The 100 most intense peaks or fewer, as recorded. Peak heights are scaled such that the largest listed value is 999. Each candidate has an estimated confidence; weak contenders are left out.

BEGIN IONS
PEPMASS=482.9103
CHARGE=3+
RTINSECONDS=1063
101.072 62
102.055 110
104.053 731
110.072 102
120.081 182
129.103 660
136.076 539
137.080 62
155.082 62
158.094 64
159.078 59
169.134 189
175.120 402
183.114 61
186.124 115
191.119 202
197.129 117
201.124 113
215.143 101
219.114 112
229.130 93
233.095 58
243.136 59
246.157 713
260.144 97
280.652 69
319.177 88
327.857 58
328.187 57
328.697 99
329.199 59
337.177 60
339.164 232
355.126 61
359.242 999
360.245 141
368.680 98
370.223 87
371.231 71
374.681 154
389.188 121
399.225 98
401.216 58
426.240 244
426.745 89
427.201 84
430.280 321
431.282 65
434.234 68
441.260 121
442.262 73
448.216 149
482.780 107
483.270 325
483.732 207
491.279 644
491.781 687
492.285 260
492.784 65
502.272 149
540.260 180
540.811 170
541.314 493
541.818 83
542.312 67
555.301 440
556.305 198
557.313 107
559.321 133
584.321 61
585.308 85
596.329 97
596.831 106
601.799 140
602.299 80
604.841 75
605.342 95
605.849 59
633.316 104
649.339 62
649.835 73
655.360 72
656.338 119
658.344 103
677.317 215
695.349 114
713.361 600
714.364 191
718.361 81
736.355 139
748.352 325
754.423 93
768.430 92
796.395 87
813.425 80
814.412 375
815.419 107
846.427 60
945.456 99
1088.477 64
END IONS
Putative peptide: MKELMTGN[-17.0265]EAIAR (confidence 0.75)
Precursor neutral mass: 1445.709 Da
Assignments: 175.12 y1 | 246.16 y2 | 359.24 y3 | 430.28 y4 | 559.32 y5 | 656.34 y6 | 713.36 y7 | 814.41 y8 | 945.46 y9 | 658.34 y12^2+ | 260.14 b2 | 389.19 b3 | 502.27 b4 | 633.32 b5 | 1088.48 b10 | 158.09 y1-17 | 229.13 y2-17 | 541.31 y5-18 | 695.35 y7-18 | 796.40 y8-18 | 649.34 y12-18^2+ | 649.84 y12-17^2+ | 355.13 int. GN[-17.0265]EA | 371.23 int. KEL | 102.06 imm. E | 104.05 imm. M | 360.25 y3 iso1 | 431.28 y4 iso1 | 542.31 y5-18 iso1 | 714.36 y7 iso1 | 815.42 y8 iso1

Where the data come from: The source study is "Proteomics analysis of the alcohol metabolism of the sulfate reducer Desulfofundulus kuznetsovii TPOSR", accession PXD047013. The sample was sourced from Desulfofundulus sp. TPOSR. Conditions of this sample: strain: TPOSR (DSM 110707); genome: GCF_011393055.1; material: cells; treatment: lactate (20 mM) as electron donor; time: mid-exponential phase. Proteolysis: trypsin. MS/MS on Orbitrap Exploris 480, fragmentation by HCD.